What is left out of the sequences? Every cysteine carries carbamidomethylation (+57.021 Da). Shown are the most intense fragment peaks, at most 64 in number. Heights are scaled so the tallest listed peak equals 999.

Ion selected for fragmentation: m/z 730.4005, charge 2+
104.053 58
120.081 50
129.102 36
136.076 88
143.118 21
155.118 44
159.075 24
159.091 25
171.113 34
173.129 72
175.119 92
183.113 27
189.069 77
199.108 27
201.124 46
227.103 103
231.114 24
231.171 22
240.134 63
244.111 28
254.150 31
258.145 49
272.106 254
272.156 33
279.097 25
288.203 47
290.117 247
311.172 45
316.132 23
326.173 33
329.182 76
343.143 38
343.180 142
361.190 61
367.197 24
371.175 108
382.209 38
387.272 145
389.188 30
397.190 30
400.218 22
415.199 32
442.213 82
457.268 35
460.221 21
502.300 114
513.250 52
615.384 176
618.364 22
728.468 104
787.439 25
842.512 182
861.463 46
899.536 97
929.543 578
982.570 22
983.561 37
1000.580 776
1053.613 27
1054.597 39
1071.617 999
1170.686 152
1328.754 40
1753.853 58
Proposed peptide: MGTVAASNILDVLR (99%)
Modifications: none
Chemical formula: C62H110N18O20S
Precursor mass error: -0.0 ppm
Intensity explained: 80%
Organism: Enterobacter cloacae
Ions assigned:
m/z 1071.62: y10
m/z 1000.58: y9
m/z 929.54: y8
m/z 272.11: b3-H2O
m/z 290.12: b3
m/z 842.51: y7
m/z 615.38: y5
m/z 1170.69: y11
m/z 387.27: y3
m/z 502.30: y4
m/z 371.18: b4-H2O
m/z 728.47: y6
m/z 175.12: y1
m/z 442.21: b5-H2O
m/z 189.07: b2
m/z 329.18: int(GTVA)
m/z 173.13: int(TV-CO)
m/z 240.13: int(GTV-H2O)
m/z 361.19: a4
m/z 104.05: immonium M
m/z 513.25: b6-H2O
m/z 258.15: int(GTV)
m/z 288.20: y2
m/z 201.12: int(TV)
m/z 1328.75: y13
m/z 1054.60: y10-NH3
m/z 983.56: y9-NH3
m/z 171.11: int(VA)
m/z 389.19: b4
m/z 1053.61: y10-H2O
m/z 183.11: int(TV-H2O)
m/z 159.08: int(GT)
m/z 982.57: y9-H2O
m/z 143.12: int(VA-CO)
m/z 460.22: b5

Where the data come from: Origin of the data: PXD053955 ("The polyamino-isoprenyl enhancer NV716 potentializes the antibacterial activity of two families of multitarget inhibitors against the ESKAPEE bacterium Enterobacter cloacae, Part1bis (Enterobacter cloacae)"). Derived from Enterobacter cloacae. Digestion of the proteins employed trypsin. Source instrument: Q Exactive Plus. Fragments with a clear isotope pattern were recalculated as singly charged ions.